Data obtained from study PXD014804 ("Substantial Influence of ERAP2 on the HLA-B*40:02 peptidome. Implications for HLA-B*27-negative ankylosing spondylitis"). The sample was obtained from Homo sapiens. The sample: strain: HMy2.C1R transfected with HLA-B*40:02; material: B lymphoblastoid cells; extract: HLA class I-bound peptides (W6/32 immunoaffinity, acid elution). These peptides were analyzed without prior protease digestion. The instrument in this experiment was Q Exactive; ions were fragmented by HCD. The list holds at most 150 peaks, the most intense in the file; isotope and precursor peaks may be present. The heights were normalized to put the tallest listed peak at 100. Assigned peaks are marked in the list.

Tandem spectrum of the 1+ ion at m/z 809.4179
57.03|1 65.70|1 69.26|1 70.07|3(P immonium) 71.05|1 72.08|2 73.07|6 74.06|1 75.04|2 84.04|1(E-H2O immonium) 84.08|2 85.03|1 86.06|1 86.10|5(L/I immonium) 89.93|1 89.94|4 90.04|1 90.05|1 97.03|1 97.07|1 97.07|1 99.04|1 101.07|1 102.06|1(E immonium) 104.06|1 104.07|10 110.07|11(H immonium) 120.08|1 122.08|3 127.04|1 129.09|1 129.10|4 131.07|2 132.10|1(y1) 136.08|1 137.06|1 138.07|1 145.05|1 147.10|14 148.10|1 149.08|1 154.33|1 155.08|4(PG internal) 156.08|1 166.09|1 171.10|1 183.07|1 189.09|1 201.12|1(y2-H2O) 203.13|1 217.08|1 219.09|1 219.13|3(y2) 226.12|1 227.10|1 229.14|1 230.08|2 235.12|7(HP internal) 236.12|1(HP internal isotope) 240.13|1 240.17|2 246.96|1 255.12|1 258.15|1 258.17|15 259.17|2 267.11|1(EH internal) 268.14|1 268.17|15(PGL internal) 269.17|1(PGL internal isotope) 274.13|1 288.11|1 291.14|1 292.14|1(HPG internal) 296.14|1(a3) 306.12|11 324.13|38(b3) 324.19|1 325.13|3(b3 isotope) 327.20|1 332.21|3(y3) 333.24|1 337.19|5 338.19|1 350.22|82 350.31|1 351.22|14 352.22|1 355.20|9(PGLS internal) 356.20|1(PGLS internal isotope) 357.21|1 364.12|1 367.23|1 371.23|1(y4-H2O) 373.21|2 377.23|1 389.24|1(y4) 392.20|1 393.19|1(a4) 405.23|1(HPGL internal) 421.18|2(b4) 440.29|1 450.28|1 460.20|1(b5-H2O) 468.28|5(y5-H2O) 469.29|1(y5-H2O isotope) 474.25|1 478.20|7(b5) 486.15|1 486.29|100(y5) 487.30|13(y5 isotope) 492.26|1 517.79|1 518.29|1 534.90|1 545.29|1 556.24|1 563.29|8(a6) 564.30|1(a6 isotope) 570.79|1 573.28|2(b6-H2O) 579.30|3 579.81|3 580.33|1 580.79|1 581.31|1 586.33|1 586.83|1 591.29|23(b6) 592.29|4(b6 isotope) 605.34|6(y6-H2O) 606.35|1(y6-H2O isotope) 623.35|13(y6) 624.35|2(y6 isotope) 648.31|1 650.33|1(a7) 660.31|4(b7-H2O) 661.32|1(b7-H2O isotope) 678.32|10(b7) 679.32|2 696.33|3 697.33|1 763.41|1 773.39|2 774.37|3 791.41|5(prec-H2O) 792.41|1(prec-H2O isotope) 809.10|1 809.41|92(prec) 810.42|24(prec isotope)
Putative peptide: GEHPGLSI
Posterior probability: 0.99
Modifications: none; Precursor mass error: +3.3 ppm; Bond coverage: 6 of 7; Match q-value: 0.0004; Observed mass: 808.411 Da